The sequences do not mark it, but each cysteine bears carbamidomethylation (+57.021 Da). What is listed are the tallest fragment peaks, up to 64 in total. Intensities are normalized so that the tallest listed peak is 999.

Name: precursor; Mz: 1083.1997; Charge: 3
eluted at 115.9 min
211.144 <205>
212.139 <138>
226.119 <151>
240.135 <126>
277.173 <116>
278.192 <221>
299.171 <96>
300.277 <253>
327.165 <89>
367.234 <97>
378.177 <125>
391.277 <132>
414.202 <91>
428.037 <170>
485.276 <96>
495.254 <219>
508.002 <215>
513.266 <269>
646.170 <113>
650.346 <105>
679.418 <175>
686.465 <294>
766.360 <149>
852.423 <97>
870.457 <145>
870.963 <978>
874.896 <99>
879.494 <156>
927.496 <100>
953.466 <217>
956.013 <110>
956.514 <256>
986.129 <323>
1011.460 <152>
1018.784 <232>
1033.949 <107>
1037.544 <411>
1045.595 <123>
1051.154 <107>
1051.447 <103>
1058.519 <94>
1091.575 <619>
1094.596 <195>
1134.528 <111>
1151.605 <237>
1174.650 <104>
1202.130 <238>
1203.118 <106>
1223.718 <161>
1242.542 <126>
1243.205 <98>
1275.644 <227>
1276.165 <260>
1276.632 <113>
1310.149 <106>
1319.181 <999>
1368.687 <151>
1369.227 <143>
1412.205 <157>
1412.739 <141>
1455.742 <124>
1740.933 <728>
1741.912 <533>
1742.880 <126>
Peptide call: GS[+79.9663]LSSVSFTDIYGLPQYEK[+4.0251]PDAEGSQLLR[+6.0201] - 75%; or GSLS[+79.9663]SVSFTDIYGLPQYEK[+4.0251]PDAEGSQLLR[+6.0201] - 15%; or GSLSS[+79.9663]VSFTDIYGLPQYEK[+4.0251]PDAEGSQLLR[+6.0201] - 5%
The fragments leave the site open.
Source protein: Protein WWC3 (WWC3, Q9ULE0) | Protein positions: 508-536 | Organism: Homo sapiens | Neutral mass: 3246.577 Da
Ions assigned, assuming the first:
* 679.418 = y6
* 879.494 = y8
* 1091.575 = y10
* 1223.718 = y11
* 1740.933 = y15
* 870.963 = y15²⁺
* 927.496 = y16²⁺
* 956.013 = y17²⁺
* 1037.544 = y18²⁺
* 1151.605 = y20²⁺
* 1202.130 = y21²⁺
* 1275.644 = y22²⁺
* 1319.181 = y23²⁺
* 1368.687 = y24²⁺
* 1412.205 = y25²⁺
* 1455.742 = y26²⁺
* 1310.149 = y23-H2O²⁺
* 240.135 = b3-H3PO4
* 327.165 = b4-H3PO4
* 414.202 = b5-H3PO4
* 513.266 = b6-H3PO4
* 211.144 = int(LP)
* 226.119 = int(PQ)
* 650.346 = int(PQYEK[+4.0251])

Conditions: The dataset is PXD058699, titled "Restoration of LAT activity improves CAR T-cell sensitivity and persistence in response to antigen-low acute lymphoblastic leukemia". Species: Homo sapiens. The sample: strain: Jurkat (CD22BBz CAR clone) co-incubated with NALM6; material: cells; time: 15 min co-incubation; extract: phosphopeptides (TiO2 and Fe-NTA enrichment); fraction: high pH fraction 5. Digestion protease: trypsin. Spectra were recorded on Q Exactive HF-X using HCD fragmentation.